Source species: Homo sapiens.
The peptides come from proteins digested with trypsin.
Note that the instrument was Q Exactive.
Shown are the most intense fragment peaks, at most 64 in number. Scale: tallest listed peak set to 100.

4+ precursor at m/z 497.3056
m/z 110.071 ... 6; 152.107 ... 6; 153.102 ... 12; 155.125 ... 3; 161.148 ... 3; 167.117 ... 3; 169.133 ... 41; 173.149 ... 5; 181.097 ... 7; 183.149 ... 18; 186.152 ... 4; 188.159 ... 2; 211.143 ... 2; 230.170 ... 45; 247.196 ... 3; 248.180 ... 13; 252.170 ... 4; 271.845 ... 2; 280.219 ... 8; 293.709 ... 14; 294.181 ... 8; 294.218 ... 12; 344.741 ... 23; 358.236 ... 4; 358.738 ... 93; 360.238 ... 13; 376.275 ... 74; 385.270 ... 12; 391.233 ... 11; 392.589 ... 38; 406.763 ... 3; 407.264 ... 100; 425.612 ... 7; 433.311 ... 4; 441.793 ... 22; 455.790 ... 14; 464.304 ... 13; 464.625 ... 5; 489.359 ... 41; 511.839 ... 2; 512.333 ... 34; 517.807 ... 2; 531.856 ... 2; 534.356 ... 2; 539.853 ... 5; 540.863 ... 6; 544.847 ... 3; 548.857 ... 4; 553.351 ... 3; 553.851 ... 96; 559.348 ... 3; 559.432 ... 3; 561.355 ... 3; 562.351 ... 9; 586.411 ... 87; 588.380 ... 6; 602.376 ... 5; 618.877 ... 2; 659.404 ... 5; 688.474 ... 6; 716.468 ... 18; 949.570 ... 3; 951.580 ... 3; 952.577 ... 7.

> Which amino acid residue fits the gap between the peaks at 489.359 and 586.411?
Between the peaks lies a gap of 97.052, matching proline (P), for which the residue mass is 97.053.

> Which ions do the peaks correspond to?
183.149 [internal-PL-CO], 211.143 [internal-PL], 230.170 [intact tag], 293.709 [y3^2+], 294.181 [internal-PVP], 294.218 [b1^2+], 358.738 [b2^2+], 376.275 [y1], 407.264 [b3^2+], 455.790 [b4^2+], 489.359 [y2], 512.333 [b5^2+], 553.851 [b6-H3PO4^2+], 559.432 [a1], 586.411 [y3], 602.376 [b7-H3PO4^2+], 688.474 [a2], 716.468 [b2]

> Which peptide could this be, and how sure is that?
1. (tmt)-K(tmt)EPPLT(ph)PVPLK(tmt), 99%